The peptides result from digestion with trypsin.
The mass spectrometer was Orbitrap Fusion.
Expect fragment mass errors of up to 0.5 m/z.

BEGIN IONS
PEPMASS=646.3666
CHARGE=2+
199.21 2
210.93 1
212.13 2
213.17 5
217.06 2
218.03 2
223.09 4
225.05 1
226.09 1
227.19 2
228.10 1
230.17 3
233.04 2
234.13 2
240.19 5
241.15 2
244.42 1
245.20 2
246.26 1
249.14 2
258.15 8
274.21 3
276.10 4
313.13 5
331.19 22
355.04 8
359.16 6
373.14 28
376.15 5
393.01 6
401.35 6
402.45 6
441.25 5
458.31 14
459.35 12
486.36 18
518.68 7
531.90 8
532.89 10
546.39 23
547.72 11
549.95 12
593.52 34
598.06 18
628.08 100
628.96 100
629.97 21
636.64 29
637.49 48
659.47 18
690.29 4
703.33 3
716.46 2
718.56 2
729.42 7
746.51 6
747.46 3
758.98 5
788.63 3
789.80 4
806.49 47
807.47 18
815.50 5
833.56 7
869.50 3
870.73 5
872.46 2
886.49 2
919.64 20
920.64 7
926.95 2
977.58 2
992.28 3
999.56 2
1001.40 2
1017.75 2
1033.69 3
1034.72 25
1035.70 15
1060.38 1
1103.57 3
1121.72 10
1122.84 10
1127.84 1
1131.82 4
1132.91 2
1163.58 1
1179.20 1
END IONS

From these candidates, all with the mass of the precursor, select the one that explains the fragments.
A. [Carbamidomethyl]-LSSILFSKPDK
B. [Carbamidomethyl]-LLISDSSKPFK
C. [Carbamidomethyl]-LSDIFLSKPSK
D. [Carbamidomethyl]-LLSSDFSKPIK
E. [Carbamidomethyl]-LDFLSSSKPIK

C; [Carbamidomethyl]-LSDIFLSKPSK. Matched b and y fragment ions: 6 for A, 1 for B, 14 for C, 3 for D and 5 for E.

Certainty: high, 85%
Marked peaks: {"637.49": "prec-H2O^2", "806.49": "y7", "373.14": "b3", "1034.72": "y9", "546.39": "y5", "331.19": "y3", "919.64": "y8", "486.36": "b4", "659.47": "y6", "807.47": "y7 13C", "1035.70": "y9 13C", "458.31": "a4", "459.35": "y4", "1121.72": "y10", "258.15": "b2", "833.56": "b7", "920.64": "y8 13C", "746.51": "b6", "815.50": "b7-H2O", "441.25": "y4-H2O", "240.19": "b2-H2O", "788.63": "y7-H2O", "230.17": "a2", "747.46": "b6 13C", "234.13": "y2"}